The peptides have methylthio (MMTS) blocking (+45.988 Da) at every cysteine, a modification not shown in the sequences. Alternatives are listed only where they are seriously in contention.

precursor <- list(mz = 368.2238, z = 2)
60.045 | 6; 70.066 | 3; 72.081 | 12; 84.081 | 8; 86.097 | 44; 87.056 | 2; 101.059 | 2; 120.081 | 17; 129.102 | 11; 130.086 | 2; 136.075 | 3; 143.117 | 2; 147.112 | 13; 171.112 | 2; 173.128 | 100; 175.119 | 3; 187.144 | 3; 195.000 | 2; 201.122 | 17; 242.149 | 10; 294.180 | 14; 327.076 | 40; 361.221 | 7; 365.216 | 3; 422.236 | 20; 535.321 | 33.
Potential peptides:
1. SLLGAFK (secure)
Calculated mass: 734.4327 Da; Explained intensity: 80%; Backbone bonds with an ion: 5 of 6; Source protein: Guanine nucleotide exchange factor subunit RGP1 (RGP1, P16664); Residues: 88-94; Neutral mass: 734.433 Da; Residues whose order the peaks leave open: S1-L2
Peak labels: 60.045 (a_1), 84.081 (Imm-K-17), 86.097 (Imm-L/I), 120.081 (Imm-F), 129.102 (y_1-18), 130.086 (y_1-17), 143.117 (internal LG-28), 147.112 (y_1), 171.112 (internal LG), 173.128 (a_2), 201.122 (b_2), 242.149 (internal LGA), 294.180 (y_2), 365.216 (y_3), 422.236 (y_4), 535.321 (y_5)

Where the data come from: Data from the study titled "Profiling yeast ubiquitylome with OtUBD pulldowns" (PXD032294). The sample material stems from Saccharomyces cerevisiae. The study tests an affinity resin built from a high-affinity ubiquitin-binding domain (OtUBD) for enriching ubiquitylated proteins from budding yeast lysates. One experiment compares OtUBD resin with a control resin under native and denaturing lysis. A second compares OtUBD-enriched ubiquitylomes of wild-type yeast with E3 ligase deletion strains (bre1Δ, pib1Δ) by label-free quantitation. Sample conditions: material: whole cell lysate, affinity pulldown eluate; medium: YPD; time: mid-exponential phase. Proteins were cut into peptides with trypsin. Instrument of acquisition: Q Exactive.